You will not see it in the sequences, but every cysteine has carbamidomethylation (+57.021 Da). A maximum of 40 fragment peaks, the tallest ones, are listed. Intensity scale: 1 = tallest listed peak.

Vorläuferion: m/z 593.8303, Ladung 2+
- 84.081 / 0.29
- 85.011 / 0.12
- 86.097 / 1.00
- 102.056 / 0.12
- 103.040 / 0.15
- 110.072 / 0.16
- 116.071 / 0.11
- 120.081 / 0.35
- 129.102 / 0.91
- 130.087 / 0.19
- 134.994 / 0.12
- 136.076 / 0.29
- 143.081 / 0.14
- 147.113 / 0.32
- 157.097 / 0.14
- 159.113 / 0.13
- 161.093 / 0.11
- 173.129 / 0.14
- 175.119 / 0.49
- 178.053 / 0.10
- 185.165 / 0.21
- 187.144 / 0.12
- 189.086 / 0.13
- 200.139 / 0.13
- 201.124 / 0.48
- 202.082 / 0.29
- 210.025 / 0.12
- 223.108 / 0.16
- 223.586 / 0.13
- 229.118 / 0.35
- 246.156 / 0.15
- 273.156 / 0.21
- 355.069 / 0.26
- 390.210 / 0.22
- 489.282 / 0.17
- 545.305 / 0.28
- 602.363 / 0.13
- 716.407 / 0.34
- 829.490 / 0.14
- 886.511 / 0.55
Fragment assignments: y(1) (175.12) | y(4) (390.21) | y(5) (489.28) | y(6) (602.36) | y(7) (716.41) | y(8) (829.49) | y(9) (886.51) | b(3) (202.08) | imm. L/I (86.10)
Peptide call: SGGVGLNLVGASR (very strong)
PTMs: none; Monoisotopic mass: 1185.6466 Da; Cleavages seen: 8 of 12; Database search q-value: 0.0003; Order not shown by the fragments: S1-G3, G10-S12

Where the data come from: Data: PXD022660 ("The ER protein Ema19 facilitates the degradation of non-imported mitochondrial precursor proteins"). The study covers Chlamydomonas reinhardtii and Saccharomyces cerevisiae. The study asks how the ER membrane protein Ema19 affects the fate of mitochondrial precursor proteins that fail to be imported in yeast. Conditions of this sample: material: cell lysate; medium: full medium with 2% glucose; extract: GFP-Trap co-immunoprecipitation, on-bead tryptic digest. Cleavage enzyme: trypsin. Data were collected on Q Exactive HF. The software merged each recognised isotope cluster into one peak at charge 1.